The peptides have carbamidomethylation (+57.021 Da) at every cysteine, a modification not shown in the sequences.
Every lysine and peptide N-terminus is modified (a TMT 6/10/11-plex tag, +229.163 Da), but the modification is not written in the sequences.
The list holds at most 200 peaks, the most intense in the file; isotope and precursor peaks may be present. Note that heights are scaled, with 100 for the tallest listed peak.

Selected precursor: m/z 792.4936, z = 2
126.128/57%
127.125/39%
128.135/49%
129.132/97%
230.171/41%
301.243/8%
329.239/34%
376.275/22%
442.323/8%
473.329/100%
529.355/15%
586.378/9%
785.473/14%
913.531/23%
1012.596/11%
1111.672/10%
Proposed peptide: VLSGAQQVVPK (near certain)
Modifications: only the fixed ones | Theoretical neutral mass: 1582.9812 Da | Error: -5.4 ppm | Intensity explained: 100% | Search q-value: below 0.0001 | From protein: Probable ATP-dependent RNA helicase DDX4 isoform X1 (ddx4, A0AC58GIH0) | Protein positions: 728-738 | Order not fixed by the main ion series: A5-Q6
Peak annotations:
126.128  reporter ion
127.125  reporter ion
128.135  reporter ion
129.132  reporter ion
230.171  cleaved tag
301.243  a1
329.239  b1
376.275  y1
442.323  b2
473.329  y2
529.355  b3
586.378  b4
785.473  b6
913.531  b7
1012.596  b8
1111.672  b9

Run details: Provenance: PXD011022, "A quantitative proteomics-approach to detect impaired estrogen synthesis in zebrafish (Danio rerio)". Sample from Danio rerio. Experimental condition: material: testis; time: 21 days exposure. The peptides come from proteins digested with trypsin. Tandem mass spectra were obtained on Q Exactive.